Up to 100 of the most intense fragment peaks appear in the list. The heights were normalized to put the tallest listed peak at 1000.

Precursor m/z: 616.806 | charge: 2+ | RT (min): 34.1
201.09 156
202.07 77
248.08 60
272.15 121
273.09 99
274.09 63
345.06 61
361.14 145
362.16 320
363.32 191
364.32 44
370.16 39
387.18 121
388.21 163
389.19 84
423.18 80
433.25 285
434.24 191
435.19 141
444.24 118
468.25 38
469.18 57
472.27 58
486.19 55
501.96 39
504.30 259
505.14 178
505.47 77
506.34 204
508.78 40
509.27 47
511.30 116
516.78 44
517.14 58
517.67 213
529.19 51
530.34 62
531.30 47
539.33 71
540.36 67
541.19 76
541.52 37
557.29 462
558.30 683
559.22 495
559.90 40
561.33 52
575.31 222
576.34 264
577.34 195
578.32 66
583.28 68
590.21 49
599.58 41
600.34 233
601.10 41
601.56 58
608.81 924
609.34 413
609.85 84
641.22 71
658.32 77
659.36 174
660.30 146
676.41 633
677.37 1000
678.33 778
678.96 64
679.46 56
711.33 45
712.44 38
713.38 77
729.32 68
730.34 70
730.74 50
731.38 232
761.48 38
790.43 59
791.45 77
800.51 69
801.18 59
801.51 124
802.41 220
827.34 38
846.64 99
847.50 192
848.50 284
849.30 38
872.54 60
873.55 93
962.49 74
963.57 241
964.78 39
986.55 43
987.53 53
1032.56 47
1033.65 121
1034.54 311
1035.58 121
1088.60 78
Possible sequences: {"AEADGITAAANTK": "99%"}
Modified residues: none | Calculated mass: 1231.6044 Da | Intensity explained: 26% | Cleavages seen: 10 of 12 | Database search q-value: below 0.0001 | From protein: TolA protein (AB1Y20_022937, A0AB34JES2) | Residues: 437-449 | Taxon: Prymnesium parvum | Measured neutral mass: 1231.597 Da
Ion assignments:
- 558.30: y6-NH3
- 676.41: y7
- 557.29: b6
- 362.16: y3
- 433.25: y4
- 504.30: y5
- 575.31: y6
- 659.36: y7-NH3
- 201.09: b2
- 387.18: b4
- 272.15: b3
- 444.24: b5
- 539.33: b6-H2O
- 800.51: b9
- 729.32: b8
- 248.08: y2
- 1032.56: y11
- 711.33: b8-H2O

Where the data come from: The specimen is from Prymnesium parvum. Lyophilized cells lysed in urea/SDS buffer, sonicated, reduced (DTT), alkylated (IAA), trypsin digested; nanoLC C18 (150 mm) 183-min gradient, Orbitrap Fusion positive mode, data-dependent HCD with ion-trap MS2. Sample details: strain: 12B1; material: lyophilized cell pellet; extract: tryptic peptides (urea/SDS lysate). The peptides result from digestion with trypsin. Spectra were acquired by CID fragmentation; the instrument was Orbitrap Fusion. Fragment m/z values are accurate only to about 0.5.